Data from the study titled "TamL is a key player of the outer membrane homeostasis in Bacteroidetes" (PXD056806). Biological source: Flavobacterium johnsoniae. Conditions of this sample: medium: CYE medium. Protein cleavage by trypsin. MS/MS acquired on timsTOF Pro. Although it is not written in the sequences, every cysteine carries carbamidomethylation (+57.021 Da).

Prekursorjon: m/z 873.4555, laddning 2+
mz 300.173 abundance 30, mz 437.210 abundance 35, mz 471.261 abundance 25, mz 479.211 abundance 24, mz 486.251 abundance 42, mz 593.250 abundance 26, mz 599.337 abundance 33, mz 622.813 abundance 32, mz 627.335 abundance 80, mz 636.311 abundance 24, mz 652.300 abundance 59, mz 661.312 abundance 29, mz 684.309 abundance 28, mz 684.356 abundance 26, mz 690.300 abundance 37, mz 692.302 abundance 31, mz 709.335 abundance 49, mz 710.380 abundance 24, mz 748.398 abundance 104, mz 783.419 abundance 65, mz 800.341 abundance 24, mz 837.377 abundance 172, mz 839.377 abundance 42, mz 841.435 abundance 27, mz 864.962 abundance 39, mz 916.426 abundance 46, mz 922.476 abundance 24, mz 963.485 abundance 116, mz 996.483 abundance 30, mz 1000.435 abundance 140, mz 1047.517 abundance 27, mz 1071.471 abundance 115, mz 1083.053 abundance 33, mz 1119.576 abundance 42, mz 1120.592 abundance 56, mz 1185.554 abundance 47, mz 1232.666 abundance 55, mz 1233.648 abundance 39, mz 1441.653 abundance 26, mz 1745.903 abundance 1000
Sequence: MPVWLGVGGTPESFIR, 0.90
Mods: none
Formula: C81H124N20O21S
Calculated mass: 1744.8971 Da
Mass error: -0.4 ppm
Share of listed intensity explained: 53%
Cleavages seen: 5 of 15
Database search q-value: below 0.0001
Protein: Probable oxidoreductase, LLM family (SAMN05444388_104266, A0A1M6UST1)
Protein positions: 171-186
Protein's organism: Flavobacterium johnsoniae
Precursor neutral mass: 1744.896 Da
Residues the ladder does not order: M1-W4, G8-T10, P11-R16
Identified fragments:
- p, 1745.903
- y9, 963.485
- y6, 748.398
- b5, 627.335
- b7, 783.419
- y12, 1232.666
- y11, 1119.576
- a5, 599.337
- a3, 300.173
- b6, 684.356
Likely interfering peptide: TSSYATGPANLGNSLIAYFNENDAK, charge 3, m/z 873.42; its peaks: y6 690.300, y7 837.377, y8 1000.435, y9 1071.471